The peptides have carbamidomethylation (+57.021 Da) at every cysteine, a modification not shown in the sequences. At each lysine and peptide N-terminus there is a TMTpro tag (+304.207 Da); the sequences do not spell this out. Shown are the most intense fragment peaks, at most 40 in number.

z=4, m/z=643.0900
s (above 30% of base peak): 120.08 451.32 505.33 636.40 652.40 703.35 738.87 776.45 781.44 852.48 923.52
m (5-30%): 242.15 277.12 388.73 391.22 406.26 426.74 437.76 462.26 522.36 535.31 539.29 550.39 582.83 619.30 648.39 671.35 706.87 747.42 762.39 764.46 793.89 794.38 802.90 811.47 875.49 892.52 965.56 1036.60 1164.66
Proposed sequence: TVFEALQAPACHENM[+15.9949]VK
Match probability: 99%
Modifications: oxidation on M15
Elemental formula: C100[13C]14H183N25[15N]4O33S2
Monoisotopic mass: 2568.3326 Da
Cleavages seen: 13 of 16
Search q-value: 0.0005
Organism: Mus musculus
Precursor neutral mass: 2568.331 Da
Annotation:
m/z 852.48: b5
m/z 703.35: y9++
m/z 120.08: immonium F
m/z 781.44: b4
m/z 451.32: y1
m/z 738.87: y10++
m/z 652.40: b3
m/z 505.33: b2
m/z 794.38: y11-NH3++
m/z 671.35: y9-CH4SO++
m/z 965.56: b6
m/z 242.15: LQ internal
m/z 1164.66: b8
m/z 706.87: y10-CH4SO++
m/z 550.39: y2
m/z 619.30: y7++
m/z 277.12: FE internal
m/z 406.26: b1
m/z 802.90: y11++
m/z 811.47: y4
m/z 793.89: y11-H2O++
m/z 539.29: y6++

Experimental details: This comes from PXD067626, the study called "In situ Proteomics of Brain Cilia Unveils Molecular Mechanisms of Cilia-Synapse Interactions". Sample from Mus musculus. Experimental condition: extract: streptavidin-enriched biotinylated proteins; fraction: fraction 8. Protein digestion was performed with trypsin. Fragmentation = HCD.